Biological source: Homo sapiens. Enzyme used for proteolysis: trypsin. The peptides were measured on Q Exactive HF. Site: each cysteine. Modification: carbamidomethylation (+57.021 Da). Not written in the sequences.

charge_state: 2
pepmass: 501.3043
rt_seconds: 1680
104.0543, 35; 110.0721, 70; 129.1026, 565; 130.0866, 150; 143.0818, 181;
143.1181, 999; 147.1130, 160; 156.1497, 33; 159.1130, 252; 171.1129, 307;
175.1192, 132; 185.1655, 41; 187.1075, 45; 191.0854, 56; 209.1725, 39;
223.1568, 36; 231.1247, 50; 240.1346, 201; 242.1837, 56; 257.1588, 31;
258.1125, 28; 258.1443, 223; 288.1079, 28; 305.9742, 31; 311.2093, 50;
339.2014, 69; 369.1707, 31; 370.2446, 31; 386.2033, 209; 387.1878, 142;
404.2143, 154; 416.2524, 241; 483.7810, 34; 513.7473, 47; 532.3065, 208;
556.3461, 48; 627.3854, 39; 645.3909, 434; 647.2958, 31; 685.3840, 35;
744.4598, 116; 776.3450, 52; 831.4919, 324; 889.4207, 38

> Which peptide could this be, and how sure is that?
GLSVLKQEK
Assignment confidence: firm

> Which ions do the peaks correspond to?
129.10 y1-H2O
130.09 y1-NH3
143.12 a2
147.11 y1
159.11 internal SV-CO
171.11 b2
187.11 internal SV
240.13 b3-H2O
242.18 internal LK
257.16 internal KQ
258.14 b3
339.20 b4-H2O
370.24 internal LKQ
386.20 y3-H2O
387.19 y3-NH3
404.21 y3
416.25 y7++
532.31 y4
627.39 y5-H2O
645.39 y5
744.46 y6
831.49 y7

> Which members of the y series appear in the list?
y1, y3, y4, y5, y6 and y7.